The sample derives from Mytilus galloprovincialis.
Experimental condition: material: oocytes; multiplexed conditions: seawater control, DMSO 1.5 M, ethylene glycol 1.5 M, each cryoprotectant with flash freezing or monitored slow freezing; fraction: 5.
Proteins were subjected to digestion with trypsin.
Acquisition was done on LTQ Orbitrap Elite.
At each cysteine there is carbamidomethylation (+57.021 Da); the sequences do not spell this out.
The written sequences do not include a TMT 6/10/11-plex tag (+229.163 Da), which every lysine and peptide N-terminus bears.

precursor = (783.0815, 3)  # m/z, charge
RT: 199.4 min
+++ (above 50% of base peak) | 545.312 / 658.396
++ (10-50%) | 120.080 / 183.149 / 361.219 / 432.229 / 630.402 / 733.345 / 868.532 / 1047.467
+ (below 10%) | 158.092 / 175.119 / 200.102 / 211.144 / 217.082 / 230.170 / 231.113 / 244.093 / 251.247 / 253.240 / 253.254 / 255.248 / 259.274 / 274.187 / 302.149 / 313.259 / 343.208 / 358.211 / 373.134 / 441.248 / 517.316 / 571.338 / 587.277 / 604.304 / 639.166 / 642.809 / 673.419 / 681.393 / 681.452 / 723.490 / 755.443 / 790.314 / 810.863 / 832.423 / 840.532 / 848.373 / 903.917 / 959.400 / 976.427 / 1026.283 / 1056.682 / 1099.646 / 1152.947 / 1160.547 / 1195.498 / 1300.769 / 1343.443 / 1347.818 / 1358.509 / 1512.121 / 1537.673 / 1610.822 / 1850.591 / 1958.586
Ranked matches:
* SDLIPLFTALAQDEQDSVR	high, 99%
Mass error: -1.8 ppm
Share of listed intensity explained: 81%
Ion assignments:
imm. F 120.08
y1-NH3 158.09
y1 175.12
internal IP-CO 183.15
internal AQ 200.10
internal IP 211.14
tag ion 230.17
internal QD 244.09
y2 274.19
y3-H2O 343.21
internal PLF 358.21
y3 361.22
internal QDE 373.13
b2 432.23
a3 517.32
b3 545.31
y5-NH3 587.28
y5 604.30
a4 630.40
b4 658.40
y6 733.35
b5 755.44
a6 840.53
y7 848.37
b6 868.53
y8-NH3 959.40
y8 976.43
y9 1047.47
y10 1160.55
b10 1300.77